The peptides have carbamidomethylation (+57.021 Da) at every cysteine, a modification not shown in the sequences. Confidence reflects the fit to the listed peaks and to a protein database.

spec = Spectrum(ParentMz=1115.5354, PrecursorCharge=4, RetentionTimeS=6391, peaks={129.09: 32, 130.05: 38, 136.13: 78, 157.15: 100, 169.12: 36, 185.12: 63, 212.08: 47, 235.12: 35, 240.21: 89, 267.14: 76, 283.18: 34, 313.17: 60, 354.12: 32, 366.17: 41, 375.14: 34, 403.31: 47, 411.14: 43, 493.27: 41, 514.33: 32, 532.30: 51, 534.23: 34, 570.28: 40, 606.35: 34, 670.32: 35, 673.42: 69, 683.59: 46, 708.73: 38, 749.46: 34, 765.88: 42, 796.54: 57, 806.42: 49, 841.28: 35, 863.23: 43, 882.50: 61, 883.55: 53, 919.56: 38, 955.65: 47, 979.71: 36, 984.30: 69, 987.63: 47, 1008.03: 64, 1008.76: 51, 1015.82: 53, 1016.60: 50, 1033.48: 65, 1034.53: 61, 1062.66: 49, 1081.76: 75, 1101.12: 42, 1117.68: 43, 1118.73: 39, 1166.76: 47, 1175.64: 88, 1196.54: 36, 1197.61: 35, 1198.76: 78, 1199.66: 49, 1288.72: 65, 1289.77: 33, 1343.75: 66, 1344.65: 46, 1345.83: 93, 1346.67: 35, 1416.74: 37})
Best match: ALQWALIEHILGANPAAYMYAMGPGM(+15.99)SEIFYNNGTDEQKK, probability 45%; or ALQWALIEHILGANPAAYMYAM(+15.99)GPGMSEIFYNNGTDEQKK, probability 40%; or ALQWALIEHILGANPAAYM(+15.99)YAMGPGMSEIFYNNGTDEQKK, probability 10%
The doubt is over which residue is modified.
Measured neutral mass: 4458.112 Da
Ions assigned (first sequence):
y1-H2O: 129.09
immonium Y: 136.13
a2: 157.15
b2: 185.12
b3: 313.17
y3: 403.31
y4: 532.30
b5: 570.28
b12++: 673.42
b14++: 765.88
b7: 796.54
y8: 919.56
y9: 1033.48
b9: 1062.66
b10: 1175.64
y10: 1196.54
y21++: 1198.76
b11: 1288.72
b11 isotope: 1289.77
y11: 1343.75
y11 isotope: 1344.65
b12 or y23++: 1345.83
b13 or y25++: 1416.74

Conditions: Taxon: Mycolicibacterium smegmatis. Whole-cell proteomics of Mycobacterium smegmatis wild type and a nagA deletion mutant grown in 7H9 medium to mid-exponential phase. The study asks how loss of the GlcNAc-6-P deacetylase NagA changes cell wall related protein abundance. Recorded for this sample: material: whole cells; medium: Middlebrook 7H9; time: mid-exponential phase (OD600 0.8); genotype: wild type. Digestion: trypsin. The peptides were measured on Orbitrap Fusion. Fragments were measured at unit resolution, so match them within 0.5 m/z.